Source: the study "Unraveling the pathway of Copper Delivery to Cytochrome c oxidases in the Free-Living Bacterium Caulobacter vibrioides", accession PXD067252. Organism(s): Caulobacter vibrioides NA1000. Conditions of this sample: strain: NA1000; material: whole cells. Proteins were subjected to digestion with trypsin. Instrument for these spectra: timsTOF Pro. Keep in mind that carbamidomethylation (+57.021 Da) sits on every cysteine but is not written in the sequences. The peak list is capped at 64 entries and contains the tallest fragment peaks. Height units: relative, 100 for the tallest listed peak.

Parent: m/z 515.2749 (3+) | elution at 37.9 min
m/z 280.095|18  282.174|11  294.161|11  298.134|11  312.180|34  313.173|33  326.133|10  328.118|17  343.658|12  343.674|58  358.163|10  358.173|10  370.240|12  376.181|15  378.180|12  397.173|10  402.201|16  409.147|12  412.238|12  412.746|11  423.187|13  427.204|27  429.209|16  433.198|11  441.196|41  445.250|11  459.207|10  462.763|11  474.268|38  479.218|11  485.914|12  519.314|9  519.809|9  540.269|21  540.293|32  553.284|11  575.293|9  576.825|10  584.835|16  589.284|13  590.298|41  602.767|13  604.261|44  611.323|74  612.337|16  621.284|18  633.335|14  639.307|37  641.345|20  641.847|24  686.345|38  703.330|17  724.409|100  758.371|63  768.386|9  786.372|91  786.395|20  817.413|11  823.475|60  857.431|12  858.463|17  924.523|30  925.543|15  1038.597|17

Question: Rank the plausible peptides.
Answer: VYDELTVLAIDHR (confidence 99%)

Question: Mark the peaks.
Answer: 312.180 y2, 358.163 int(DEL), 412.238 y7(2+), 427.204 y3, 459.207 int(DELT), 462.763 y8(2+), 519.314 y9(2+), 540.293 y4, 611.323 y5, 641.345 y11(2+), 641.847 y11(2+)+i, 703.330 b6-H2O, 724.409 y6, 823.475 y7, 924.523 y8

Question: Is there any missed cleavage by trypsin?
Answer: None were missed.

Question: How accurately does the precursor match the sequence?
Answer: Calculated m/z: 515.2753; error: -0.9 ppm.

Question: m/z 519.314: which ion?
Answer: m/z 519.314 represents y9(2+), namely the last 9 residues (LTVLAIDHR), charge 2+.